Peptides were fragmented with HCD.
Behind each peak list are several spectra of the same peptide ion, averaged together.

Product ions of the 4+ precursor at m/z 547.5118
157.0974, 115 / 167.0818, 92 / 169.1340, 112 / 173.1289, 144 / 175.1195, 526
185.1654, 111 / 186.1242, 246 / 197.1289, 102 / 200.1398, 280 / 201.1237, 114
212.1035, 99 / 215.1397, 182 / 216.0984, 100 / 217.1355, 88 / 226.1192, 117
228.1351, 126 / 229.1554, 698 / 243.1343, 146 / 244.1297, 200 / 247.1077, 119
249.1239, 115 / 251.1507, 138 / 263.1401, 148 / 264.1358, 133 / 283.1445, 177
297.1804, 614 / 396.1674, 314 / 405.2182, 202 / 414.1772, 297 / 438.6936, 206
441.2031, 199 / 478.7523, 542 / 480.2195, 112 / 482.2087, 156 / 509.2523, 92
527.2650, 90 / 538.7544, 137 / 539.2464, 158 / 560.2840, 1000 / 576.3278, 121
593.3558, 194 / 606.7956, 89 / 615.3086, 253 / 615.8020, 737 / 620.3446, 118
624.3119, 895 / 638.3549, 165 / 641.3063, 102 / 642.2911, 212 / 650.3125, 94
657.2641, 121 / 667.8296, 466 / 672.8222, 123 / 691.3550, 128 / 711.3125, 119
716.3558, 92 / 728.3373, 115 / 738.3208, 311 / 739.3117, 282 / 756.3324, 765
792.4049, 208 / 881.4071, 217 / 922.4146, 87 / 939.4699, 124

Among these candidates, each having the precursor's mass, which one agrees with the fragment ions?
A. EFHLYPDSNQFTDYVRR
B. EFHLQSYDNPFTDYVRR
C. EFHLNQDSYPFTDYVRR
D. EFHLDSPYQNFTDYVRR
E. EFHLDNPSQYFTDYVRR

(E)

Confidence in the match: near certain
Peaks accounted for: 175.1195 = y1, 212.1035 = internal NP, 216.0984 = internal SQ, 249.1239 = a2, 251.1507 = internal HL, 263.1401 = internal YV, 264.1358 = b4++, 297.1804 = y4++, 396.1674 = b3-H2O, 405.2182 = y6++, 414.1772 = b3, 478.7523 = y7++, 480.2195 = internal HLDN, 509.2523 = b4-H2O, 527.2650 = b4, 560.2840 = y8++, 576.3278 = y4-NH3, 593.3558 = y4, 615.3086 = y9-H2O++, 615.8020 = y9-NH3++, 624.3119 = y9++, 642.2911 = b5, 667.8296 = y10++, 691.3550 = y5-NH3, 716.3558 = y11++, 728.3373 = a6, 738.3208 = b6-H2O, 739.3117 = b6-NH3, 756.3324 = b6, 792.4049 = y6-NH3, 922.4146 = b8-H2O, 939.4699 = y7-NH3